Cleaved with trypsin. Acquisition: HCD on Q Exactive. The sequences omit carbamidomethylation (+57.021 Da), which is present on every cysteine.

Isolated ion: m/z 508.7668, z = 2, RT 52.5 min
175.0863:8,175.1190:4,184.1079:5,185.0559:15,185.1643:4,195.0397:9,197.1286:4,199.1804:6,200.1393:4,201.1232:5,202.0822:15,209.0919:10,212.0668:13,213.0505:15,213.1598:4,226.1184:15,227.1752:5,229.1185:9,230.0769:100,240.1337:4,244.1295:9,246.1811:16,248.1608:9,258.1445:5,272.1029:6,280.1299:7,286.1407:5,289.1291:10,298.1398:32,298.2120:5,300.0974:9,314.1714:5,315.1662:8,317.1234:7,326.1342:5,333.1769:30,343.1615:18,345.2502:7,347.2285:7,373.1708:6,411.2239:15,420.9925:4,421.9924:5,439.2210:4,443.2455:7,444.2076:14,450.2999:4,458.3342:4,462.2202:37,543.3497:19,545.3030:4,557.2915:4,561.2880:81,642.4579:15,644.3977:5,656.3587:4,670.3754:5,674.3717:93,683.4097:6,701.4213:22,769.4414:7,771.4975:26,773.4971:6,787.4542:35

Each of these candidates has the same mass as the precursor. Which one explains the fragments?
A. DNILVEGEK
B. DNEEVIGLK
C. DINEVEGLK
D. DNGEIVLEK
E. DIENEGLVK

Answer: A
Matching b and y ions: 7 for A, 2 for B, 3 for C, 2 for D and 2 for E.

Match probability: 99%
Assigned peaks: 185.1643 -> int LV-CO; 199.1804 -> int IL-CO; 201.1232 -> int VE-CO; 202.0822 -> a(2); 212.0668 -> b(2)-H2O; 213.0505 -> b(2)-NH3; 213.1598 -> int LV; 227.1752 -> int IL; 229.1185 -> int VE; 230.0769 -> b(2); 258.1445 -> y(2)-H2O; 286.1407 -> int VEG; 315.1662 -> a(3); 326.1342 -> b(3)-NH3; 333.1769 -> y(3); 343.1615 -> b(3); 439.2210 -> b(4)-NH3; 444.2076 -> y(4)-H2O; 462.2202 -> y(4); 561.2880 -> y(5); 656.3587 -> y(6)-H2O; 674.3717 -> y(6); 769.4414 -> y(7)-H2O; 787.4542 -> y(7)
Another precursor seems to contribute: DKEALLVVK (2+), giving 244.1295 -> b(2); 246.1811 -> y(2); 345.2502 -> y(3); 373.1708 -> b(3); 458.3342 -> y(4); 557.2915 -> b(5); 642.4579 -> y(6); 670.3754 -> b(6); 771.4975 -> y(7)